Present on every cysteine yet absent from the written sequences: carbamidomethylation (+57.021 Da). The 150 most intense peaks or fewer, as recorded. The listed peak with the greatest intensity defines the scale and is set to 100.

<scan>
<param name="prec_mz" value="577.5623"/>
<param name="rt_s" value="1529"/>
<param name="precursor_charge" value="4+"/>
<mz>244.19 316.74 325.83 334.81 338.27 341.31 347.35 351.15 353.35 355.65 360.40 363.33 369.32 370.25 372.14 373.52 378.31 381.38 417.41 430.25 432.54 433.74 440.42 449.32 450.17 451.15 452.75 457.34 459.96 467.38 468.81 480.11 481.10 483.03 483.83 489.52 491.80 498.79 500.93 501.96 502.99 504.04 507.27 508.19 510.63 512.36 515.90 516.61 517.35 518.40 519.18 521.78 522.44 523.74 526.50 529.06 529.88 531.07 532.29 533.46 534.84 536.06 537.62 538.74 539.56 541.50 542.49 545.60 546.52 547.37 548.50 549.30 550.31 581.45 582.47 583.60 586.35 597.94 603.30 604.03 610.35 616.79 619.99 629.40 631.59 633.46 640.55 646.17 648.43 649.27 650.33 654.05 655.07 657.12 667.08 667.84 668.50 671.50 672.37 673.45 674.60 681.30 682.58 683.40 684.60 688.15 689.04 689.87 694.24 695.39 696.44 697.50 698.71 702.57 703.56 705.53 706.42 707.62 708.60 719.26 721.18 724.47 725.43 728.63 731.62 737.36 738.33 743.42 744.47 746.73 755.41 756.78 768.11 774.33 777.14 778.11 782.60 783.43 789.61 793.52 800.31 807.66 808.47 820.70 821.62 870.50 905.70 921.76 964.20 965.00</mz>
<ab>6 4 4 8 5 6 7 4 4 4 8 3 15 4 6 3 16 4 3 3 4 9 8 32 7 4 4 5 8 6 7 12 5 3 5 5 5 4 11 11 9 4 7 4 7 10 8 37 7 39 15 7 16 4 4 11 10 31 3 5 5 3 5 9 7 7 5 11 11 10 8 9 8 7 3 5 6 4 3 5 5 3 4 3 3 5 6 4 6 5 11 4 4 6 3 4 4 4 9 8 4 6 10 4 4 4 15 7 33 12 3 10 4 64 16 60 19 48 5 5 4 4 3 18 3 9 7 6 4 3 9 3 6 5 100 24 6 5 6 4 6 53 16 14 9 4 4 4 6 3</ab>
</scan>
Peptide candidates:
  HRGDTTSPSRPPGGPIITVHPK [0.99]
Modified residues: none | Chemical formula: C100H163N33O30 | Theoretical neutral mass: 2306.2244 Da | Explained intensity: 26% | Source protein: Epididymis-specific alpha-mannosidase (MAN2B2, Q9Y2E5) | Neutral mass: 2306.220 Da | Residues the ladder does not order: H1-T6, S9-G14, P15-I16, I17-T18, V19-K22
Peak annotations: b7²⁺ at 378.31, y4 at 480.11, y15³⁺ at 518.40, b16³⁺ at 538.74, y6 at 694.24, y6 isotope at 695.39, b14²⁺ at 702.57, y14²⁺ at 728.63, y15²⁺ at 777.14, b16²⁺ or y7 at 807.66, y16²⁺ at 820.70

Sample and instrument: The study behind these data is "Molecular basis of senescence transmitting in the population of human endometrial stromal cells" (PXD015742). The analysed material came from Homo sapiens. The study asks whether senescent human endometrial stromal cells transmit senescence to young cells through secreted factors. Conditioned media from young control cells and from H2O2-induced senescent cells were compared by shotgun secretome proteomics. The digest was prepared with trypsin. Source instrument: LTQ Orbitrap Velos. Fragment tolerance: 0.5 m/z.